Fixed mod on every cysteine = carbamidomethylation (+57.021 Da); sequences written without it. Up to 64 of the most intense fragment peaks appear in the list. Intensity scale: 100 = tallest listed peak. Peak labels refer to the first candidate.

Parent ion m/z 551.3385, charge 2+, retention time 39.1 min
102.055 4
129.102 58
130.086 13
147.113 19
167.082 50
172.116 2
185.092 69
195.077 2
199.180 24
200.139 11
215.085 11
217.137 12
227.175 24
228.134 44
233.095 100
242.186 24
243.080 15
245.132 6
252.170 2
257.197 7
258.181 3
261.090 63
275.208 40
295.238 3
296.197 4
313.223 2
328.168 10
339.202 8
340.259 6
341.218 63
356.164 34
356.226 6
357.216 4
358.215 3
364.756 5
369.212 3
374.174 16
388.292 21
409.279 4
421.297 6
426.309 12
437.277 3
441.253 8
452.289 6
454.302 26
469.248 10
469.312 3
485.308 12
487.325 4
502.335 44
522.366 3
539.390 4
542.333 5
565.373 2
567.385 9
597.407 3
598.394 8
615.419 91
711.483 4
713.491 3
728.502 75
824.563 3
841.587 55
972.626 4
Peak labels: 147.113 y1, 275.208 y2, 388.292 y3, 502.335 y4, 615.419 y5, 728.502 y6, 364.756 y6^2, 841.587 y7, 421.297 y7^2, 972.626 y8, 261.090 b2, 374.174 b3, 129.102 y1-H2O, 130.086 y1-NH3, 257.197 y2-H2O, 258.181 y2-NH3, 485.308 y4-NH3, 598.394 y5-NH3, 711.483 y6-NH3, 824.563 y7-NH3, 243.080 b2-H2O, 356.164 b3-H2O, 469.248 b4-H2O, 102.055 a1, 233.095 a2, 542.333 precursor-H2O^2, 199.180 int(LL-CO), 200.139 int(LN-CO), 217.137 int(ML-CO), 227.175 int(LL), 228.134 int(LN), 242.186 int(LK), 245.132 int(ML), 340.259 int(LLL), 341.218 int(LLN), 356.226 int(NLK), 358.215 int(MLL), 454.302 int(LLLN), 469.312 int(LNLK)
Likeliest peptide: EMLLLNLKK
P(correct): 0.99
Molecular formula: C50H92N12O13S
Theoretical neutral mass: 1100.6628 Da
Precursor error: -0.3 ppm
Intensity explained: 81%
Residues whose order the peaks leave open: none

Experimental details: Conditions of this sample: run type: standard. Ion dissociation was performed by HCD. Origin: chemical peptide synthesis.